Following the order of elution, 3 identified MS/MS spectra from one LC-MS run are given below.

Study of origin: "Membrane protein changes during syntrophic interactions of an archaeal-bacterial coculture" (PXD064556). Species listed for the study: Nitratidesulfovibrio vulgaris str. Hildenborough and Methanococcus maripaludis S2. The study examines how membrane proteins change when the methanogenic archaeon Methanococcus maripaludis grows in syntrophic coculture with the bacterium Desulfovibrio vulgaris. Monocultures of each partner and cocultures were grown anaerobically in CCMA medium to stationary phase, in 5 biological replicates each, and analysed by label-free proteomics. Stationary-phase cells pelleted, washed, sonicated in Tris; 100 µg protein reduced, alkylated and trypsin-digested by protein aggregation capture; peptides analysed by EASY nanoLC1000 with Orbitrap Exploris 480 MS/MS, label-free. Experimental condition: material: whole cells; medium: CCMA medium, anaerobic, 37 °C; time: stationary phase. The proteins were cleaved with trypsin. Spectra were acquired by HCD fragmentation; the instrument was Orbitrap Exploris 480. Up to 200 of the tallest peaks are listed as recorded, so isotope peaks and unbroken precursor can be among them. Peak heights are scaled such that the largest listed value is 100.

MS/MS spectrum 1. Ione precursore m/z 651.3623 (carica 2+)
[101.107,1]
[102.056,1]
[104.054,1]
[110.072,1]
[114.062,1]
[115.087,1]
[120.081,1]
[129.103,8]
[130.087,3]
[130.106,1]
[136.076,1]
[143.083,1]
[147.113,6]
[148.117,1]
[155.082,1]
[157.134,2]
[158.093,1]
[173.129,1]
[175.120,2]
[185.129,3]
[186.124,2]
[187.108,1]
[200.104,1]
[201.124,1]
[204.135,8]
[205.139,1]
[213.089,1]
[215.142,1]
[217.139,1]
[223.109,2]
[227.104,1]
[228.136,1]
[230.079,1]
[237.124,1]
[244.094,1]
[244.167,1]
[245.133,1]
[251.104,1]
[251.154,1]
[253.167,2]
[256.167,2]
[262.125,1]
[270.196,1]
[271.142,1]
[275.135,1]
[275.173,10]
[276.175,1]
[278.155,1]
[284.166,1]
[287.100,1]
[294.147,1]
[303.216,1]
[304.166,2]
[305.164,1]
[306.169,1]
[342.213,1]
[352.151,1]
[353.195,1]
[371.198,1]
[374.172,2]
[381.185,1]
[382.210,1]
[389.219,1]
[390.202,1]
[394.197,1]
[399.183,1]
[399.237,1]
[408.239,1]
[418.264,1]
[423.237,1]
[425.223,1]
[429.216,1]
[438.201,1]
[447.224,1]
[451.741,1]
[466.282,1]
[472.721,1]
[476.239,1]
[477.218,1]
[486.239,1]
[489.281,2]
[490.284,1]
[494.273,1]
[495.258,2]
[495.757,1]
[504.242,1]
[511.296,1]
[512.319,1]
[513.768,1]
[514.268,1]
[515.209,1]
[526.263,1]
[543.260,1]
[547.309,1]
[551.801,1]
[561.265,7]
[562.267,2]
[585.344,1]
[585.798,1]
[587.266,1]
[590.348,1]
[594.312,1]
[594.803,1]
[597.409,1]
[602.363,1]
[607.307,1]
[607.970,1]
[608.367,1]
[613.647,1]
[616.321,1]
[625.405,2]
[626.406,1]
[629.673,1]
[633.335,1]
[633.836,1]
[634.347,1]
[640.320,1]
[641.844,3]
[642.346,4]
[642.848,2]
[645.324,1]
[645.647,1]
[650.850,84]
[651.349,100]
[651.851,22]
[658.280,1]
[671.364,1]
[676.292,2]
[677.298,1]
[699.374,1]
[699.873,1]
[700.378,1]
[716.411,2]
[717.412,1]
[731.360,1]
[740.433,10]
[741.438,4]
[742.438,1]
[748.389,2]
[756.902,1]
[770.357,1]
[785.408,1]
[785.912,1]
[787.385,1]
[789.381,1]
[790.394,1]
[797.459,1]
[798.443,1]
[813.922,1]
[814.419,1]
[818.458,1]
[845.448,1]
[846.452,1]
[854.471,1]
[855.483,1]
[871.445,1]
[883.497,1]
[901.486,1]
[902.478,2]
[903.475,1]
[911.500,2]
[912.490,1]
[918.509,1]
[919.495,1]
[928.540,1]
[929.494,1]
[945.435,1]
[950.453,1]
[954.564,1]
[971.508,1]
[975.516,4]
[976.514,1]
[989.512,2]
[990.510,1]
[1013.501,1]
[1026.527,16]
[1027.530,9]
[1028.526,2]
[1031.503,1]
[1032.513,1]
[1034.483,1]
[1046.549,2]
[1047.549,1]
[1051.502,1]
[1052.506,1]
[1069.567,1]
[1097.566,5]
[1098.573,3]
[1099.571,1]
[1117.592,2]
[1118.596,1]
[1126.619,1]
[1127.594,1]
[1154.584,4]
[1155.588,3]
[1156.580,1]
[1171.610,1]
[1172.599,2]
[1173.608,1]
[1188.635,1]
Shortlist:
  IAAAGGLNSETAVK | confident, 99%
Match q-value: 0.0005; Measured neutral mass: 1300.710 Da; Residues the ladder does not order: G5-L7, T11-V13
Annotated peaks: 147.113 -> y1, 418.264 -> y4, 547.309 -> y5, 634.347 -> y6, 748.389 -> y7, 975.516 -> y10, 1046.549 -> y11, 1117.592 -> y12, 1188.635 -> y13, 185.129 -> b2, 256.167 -> b3, 129.103 -> y1-H2O, 130.087 -> y1-NH3, 731.360 -> y7-NH3, 1171.610 -> y13-NH3, 423.237 -> b6-H2O, 157.134 -> a2, 101.107 -> imm(K), 102.056 -> imm(E), 130.106 -> y1-H2O iso1, 148.117 -> y1 iso1, 976.514 -> y10 iso1, 1047.549 -> y11 iso1, 1118.596 -> y12 iso1
Probably co-isolated: LRELLDGGGDAGK, charge 2, m/z 650.85; its peaks: 204.135 -> y2, 270.196 -> b2, 275.173 -> y3, 390.202 -> y4, 399.237 -> b3, 447.224 -> y5, 504.242 -> y6, 512.319 -> b4, 561.265 -> y7, 625.405 -> b5, 676.292 -> y8, 740.433 -> b6, 789.381 -> y9, 797.459 -> b7, 911.500 -> b9, 1026.527 -> b10, 1031.503 -> y11, 1097.566 -> b11, 1154.584 -> b12

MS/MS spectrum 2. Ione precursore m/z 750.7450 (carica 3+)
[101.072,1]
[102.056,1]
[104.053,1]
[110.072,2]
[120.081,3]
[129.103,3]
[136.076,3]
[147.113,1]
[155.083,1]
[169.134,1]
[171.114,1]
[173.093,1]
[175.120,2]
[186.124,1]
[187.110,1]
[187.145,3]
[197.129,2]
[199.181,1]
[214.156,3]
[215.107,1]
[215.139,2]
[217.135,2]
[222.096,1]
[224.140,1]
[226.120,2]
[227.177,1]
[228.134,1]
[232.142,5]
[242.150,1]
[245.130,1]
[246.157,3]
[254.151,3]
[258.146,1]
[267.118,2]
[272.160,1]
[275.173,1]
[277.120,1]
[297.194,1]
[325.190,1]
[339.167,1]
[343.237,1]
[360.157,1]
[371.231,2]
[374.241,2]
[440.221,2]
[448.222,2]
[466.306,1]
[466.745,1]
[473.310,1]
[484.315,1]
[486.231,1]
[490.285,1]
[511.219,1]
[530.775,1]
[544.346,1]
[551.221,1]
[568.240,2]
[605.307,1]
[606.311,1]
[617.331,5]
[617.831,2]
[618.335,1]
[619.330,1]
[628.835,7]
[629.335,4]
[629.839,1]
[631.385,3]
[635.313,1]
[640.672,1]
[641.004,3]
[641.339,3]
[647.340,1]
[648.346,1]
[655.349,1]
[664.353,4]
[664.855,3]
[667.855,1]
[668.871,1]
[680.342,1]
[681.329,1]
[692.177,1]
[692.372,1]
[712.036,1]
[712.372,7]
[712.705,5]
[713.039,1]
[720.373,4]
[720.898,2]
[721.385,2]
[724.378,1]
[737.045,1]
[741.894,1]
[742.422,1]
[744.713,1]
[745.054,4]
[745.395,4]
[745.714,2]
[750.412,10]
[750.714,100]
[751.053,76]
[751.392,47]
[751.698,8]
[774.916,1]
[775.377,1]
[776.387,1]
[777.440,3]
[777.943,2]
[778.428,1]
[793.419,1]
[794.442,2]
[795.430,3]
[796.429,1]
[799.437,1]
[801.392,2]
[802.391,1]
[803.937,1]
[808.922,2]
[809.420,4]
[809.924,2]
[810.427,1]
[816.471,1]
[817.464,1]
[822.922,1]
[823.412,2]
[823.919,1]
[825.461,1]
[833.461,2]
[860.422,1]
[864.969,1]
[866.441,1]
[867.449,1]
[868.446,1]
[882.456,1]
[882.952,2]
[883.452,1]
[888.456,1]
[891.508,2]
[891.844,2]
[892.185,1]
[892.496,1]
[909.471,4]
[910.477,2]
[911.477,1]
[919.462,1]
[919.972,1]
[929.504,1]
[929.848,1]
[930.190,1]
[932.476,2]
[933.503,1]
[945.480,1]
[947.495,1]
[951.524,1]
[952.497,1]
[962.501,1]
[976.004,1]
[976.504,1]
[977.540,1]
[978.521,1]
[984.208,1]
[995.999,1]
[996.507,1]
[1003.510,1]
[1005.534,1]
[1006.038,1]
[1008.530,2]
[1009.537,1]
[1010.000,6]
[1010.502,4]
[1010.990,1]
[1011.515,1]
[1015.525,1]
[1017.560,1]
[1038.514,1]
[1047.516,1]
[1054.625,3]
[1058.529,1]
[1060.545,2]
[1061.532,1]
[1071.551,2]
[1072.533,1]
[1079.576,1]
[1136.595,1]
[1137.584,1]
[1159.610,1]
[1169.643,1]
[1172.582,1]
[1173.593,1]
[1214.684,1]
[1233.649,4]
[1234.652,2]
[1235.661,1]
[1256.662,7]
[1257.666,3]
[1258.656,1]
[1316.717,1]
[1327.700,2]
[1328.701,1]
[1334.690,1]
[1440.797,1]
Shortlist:
  ATVVLFEGVTPGAVDYSAVVQK | confident, 99%
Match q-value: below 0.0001; Measured neutral mass: 2249.213 Da; Residues the ladder does not order: A1-T2, E7-V9, Y16-S17
Annotated peaks: 147.113 -> y1, 275.173 -> y2, 374.241 -> y3, 473.310 -> y4, 544.346 -> y5, 794.442 -> y7, 909.471 -> y8, 1008.530 -> y9, 1079.576 -> y10, 1136.595 -> y11, 1233.649 -> y12, 617.331 -> y12++, 1334.690 -> y13, 667.855 -> y13++, 173.093 -> b2, 272.160 -> b3, 371.231 -> b4, 484.315 -> b5, 631.385 -> b6, 1017.560 -> b10, 129.103 -> y1-H2O, 258.146 -> y2-NH3, 155.083 -> b2-H2O, 254.151 -> b3-H2O, 466.306 -> b5-H2O, 742.422 -> b7-H2O, 799.437 -> b8-H2O, 343.237 -> a4, 745.054 -> precursor-NH3+++, 226.120 -> int. PGA, 228.134 -> int. GAV, 325.190 -> int. PGAV, 101.072 -> imm(Q), 102.056 -> imm(E), 120.081 -> imm(F), 136.076 -> imm(Y), 617.831 -> y12++ iso1, 618.335 -> y12++ iso2, 745.395 -> precursor-NH3+++ iso1, 910.477 -> y8 iso1, 911.477 -> y8 iso2, 1009.537 -> y9 iso1, 1234.652 -> y12 iso1, 1235.661 -> y12 iso2
Probably co-isolated: GKFDPEALLDVVAK, charge 2, m/z 751.42; its peaks: 186.124 -> b2, 448.222 -> b4, 1054.625 -> y10, 1169.643 -> y11, 1316.717 -> y12

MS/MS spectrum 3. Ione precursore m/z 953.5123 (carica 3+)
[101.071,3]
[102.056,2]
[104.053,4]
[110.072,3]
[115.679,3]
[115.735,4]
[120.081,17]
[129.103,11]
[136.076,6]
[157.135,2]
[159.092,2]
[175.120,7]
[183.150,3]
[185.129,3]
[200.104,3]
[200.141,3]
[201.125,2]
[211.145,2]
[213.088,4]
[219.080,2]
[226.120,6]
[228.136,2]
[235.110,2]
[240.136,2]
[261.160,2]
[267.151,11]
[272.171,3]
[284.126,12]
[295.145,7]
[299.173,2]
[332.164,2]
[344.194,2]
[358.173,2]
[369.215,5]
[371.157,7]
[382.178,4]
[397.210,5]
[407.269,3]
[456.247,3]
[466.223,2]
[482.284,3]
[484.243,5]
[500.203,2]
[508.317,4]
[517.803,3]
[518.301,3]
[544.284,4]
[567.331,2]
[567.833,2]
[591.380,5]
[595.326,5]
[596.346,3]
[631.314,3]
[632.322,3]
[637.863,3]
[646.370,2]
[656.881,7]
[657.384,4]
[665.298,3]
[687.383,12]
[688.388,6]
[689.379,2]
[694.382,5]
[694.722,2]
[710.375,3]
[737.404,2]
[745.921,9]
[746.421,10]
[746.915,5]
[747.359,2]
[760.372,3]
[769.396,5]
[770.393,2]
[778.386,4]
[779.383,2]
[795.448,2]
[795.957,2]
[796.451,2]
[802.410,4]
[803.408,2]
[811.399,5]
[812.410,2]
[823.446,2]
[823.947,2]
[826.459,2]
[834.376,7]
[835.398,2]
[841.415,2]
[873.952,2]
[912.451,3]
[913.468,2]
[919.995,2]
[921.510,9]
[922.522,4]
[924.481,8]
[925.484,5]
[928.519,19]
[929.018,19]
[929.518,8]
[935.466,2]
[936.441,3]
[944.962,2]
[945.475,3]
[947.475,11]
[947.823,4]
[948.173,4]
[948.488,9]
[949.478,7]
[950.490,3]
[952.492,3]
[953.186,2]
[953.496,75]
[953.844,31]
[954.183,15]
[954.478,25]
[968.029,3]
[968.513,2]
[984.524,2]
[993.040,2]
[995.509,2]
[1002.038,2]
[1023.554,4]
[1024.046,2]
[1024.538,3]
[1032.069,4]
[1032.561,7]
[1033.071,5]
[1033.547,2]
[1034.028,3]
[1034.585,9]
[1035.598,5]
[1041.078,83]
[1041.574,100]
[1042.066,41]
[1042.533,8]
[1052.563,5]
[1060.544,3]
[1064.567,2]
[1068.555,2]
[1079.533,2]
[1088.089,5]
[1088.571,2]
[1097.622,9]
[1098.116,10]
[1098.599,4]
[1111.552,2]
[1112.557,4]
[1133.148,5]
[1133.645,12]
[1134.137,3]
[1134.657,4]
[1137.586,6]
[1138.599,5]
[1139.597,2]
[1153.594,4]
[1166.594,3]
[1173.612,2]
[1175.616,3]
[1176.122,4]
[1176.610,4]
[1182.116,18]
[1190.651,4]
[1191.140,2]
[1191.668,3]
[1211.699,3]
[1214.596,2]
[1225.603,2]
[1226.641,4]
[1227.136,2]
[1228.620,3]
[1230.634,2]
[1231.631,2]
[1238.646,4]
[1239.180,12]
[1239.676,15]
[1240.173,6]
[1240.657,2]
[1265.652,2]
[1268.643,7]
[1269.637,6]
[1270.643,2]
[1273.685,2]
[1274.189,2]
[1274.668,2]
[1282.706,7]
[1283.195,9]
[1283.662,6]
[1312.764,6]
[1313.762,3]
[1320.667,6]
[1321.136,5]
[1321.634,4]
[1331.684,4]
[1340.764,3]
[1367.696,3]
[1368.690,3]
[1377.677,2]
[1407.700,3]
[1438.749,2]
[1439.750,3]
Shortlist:
  FFSPDALPQPIAFDHATIIADFLRR | probable, 90%
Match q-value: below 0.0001; Measured neutral mass: 2857.515 Da; Residues the ladder does not order: P8-Q9, P10-I11, A12-D14, H15-D21, F22-R24
Annotated peaks: 175.120 -> y1, 591.380 -> y4, 1312.764 -> y11, 656.881 -> y11++, 823.446 -> y14++, 928.519 -> y16++, 1041.078 -> y18++, 1097.622 -> y19++, 1133.148 -> y20++, 1190.651 -> y21++, 1239.180 -> y22++, 826.459 -> y22+++, 1282.706 -> y23++, 295.145 -> b2, 382.178 -> b3, 665.298 -> b6, 778.386 -> b7, 689.379 -> y5-NH3, 919.995 -> y16-NH3++, 1032.069 -> y18-H2O++, 1032.561 -> y18-NH3++, 1182.116 -> y21-NH3++, 1273.685 -> y23-H2O++, 760.372 -> b7-H2O, 1068.555 -> b20-NH3++, 267.151 -> a2, 947.823 -> precursor-NH3+++, 157.135 -> int. AL-CO, 183.150 -> int. LP-CO, 185.129 -> int. AL, 211.145 -> int. LP, 213.088 -> int. PD, 226.120 -> int. PQ, 235.110 -> int. FS, 261.160 -> int. FL, 284.126 -> int. PDA, 332.164 -> int. FSP, 371.157 -> int. SPDA, 397.210 -> int. PDAL, 544.284 -> int. PIAFD, 101.071 -> imm(Q), 110.072 -> imm(H), 120.081 -> imm(F), 657.384 -> y11++ iso1, 779.383 -> b7 iso1, 823.947 -> y14++ iso1, 929.018 -> y16++ iso1, 929.518 -> y16++ iso2, 1033.071 -> y18-NH3++ iso1, 1041.574 -> y18++ iso1, 1098.116 -> y19++ iso1, 1133.645 -> y20++ iso1, 1134.137 -> y20++ iso2, 1239.676 -> y22++ iso1, 1240.173 -> y22++ iso2, 1274.189 -> y23-H2O++ iso1, 1313.762 -> y11 iso1